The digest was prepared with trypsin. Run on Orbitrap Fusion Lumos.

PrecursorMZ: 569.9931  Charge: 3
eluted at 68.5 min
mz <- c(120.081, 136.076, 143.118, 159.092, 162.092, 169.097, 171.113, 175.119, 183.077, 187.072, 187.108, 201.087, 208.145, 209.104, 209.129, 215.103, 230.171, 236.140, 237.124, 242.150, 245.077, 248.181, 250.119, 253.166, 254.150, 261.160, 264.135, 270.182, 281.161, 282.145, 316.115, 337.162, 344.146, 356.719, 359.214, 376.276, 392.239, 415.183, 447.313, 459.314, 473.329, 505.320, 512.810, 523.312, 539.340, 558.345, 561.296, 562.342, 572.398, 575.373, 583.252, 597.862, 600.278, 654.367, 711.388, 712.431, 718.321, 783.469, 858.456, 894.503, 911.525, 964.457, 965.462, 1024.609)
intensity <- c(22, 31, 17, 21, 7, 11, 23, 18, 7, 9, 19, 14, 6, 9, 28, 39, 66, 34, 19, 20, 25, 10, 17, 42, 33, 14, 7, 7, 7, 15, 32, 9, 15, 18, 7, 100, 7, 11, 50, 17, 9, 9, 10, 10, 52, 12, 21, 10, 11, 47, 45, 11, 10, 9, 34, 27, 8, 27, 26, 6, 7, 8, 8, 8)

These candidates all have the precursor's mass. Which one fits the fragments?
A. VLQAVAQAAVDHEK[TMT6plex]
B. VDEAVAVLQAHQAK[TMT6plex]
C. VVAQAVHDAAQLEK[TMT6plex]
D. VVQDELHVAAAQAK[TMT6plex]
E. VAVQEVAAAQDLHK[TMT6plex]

Choice B, VDEAVAVLQAHQAK[TMT6plex].

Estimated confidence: 0.99
Peak annotations: a2 (187.108) | b2 (215.103) | whole tag (230.171) | int(AVA) (242.150) | int(VAV) (270.182) | int(DEA) (316.115) | int(QAH) (337.162) | b3 (344.146) | y4(2+) (356.719) | y1 (376.276) | y5(2+) (392.239) | b4 (415.183) | y2 (447.313) | y7(2+) (512.810) | y3-NH3 (558.345) | y8(2+) (562.342) | y3 (575.373) | y9(2+) (597.862) | y4 (712.431) | y5 (783.469) | y6-NH3 (894.503) | y6 (911.525) | y7 (1024.609)